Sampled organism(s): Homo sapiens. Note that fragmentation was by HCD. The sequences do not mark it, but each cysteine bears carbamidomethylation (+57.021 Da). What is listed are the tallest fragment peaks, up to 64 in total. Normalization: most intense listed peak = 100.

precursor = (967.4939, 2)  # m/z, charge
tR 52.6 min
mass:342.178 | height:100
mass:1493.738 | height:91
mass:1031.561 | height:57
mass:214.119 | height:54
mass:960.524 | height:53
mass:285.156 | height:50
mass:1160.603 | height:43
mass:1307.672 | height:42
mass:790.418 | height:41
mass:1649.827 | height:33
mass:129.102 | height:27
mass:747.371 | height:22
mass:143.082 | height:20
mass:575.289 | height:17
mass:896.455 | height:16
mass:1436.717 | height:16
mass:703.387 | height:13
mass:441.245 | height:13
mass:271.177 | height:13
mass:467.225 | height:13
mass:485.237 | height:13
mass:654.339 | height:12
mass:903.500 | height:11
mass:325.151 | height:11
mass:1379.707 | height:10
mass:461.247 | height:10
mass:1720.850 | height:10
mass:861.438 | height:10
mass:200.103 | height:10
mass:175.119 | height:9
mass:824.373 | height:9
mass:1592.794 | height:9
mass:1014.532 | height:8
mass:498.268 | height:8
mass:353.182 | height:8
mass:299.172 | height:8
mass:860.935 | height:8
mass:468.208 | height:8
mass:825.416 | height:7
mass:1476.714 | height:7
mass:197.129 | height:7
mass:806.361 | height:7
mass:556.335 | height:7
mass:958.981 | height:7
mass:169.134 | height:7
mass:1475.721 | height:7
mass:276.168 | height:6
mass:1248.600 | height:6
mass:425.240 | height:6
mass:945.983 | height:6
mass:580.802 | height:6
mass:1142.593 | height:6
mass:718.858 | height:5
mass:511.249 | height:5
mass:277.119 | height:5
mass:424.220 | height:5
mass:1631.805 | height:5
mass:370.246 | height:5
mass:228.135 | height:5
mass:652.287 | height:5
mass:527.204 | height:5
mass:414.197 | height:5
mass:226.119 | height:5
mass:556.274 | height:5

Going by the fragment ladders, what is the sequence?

The neutral mass calculated from the precursor m/z 967.4939 and charge 2+ is 1932.973 Da.

From the C-terminus, the y series, with water plus one proton (19.018) as its origin:
y1 175.119: +156.101 = R
y2 276.168: +101.049 = T
y4 461.247: +185.079 = a gap, perhaps A + N, or G + Q
y5 575.289: +114.042 = N
y6 703.387: +128.098 = K
y7 790.418: +87.031 = S
y8 903.500: +113.082 = L/I
y9 960.524: +57.024 = G
y10 1031.561: +71.037 = A
y11 1160.603: +129.042 = E
y12 1307.672: +147.069 = F
y13 1436.717: +129.045 = E
y14 1493.738: +57.021 = G
y15 1592.794: +99.056 = V
y16 1649.827: +57.033 = G
y17 1720.850: +71.023 = A
From the end of the y ladder to the whole peptide (MH+): 213.13 = a gap, perhaps G + R, or N + V

We read the b series from the N-terminus, starting from a proton (1.007):
b(n) 143.082: +142.075 = tentatively A + A
b(n) 214.119: +71.037 = A
b(n) 285.156: +71.037 = A
b(n) 342.178: +57.022 = G
b(n) 441.245: +99.067 = V
b(n) 498.268: +57.023 = G

Reading, N- to C-terminus: <gap 142.075>AAGVGEFEAGLSKN<gap 185.079>TR (unresolved stretches are given as masses). I and L are not distinguished.

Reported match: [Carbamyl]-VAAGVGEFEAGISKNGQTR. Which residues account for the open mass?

142.075 Da is [Carbamyl]-V, whose residues add up to 142.074.
185.079 Da is GQ, whose residues add up to 185.080.
Calculated mass 1932.965 Da; observed 1932.973 Da.

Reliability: very high, 99%
Interpreted peaks: b1 143.08 | y1 175.12 | int. AAG 200.10 | b2 214.12 | int. AGV 228.14 | y2 276.17 | int. EF 277.12 | b3 285.16 | int. AAGV 299.17 | b4 342.18 | b5 441.25 | y4 461.25 | b6 498.27 | y5 575.29 | y11 2+ 580.80 | y12 2+ 654.34 | y6 703.39 | y13 2+ 718.86 | y14 2+ 747.37 | y7 790.42 | y16 2+ 825.42 | y17 2+ 860.94 | y17 2+ 13C 861.44 | y18 2+ 896.46 | y8 903.50 | precursor-NH3 2+ 958.98 | y9 960.52 | y10-NH3 1014.53 | y10 1031.56 | y11-H2O 1142.59 | y11 1160.60 | y12 1307.67 | y13 1436.72 | y14-H2O 1475.72 | y14-NH3 1476.71 | y14 1493.74 | y15 1592.79 | y16-H2O 1631.81 | y16 1649.83 | y17 1720.85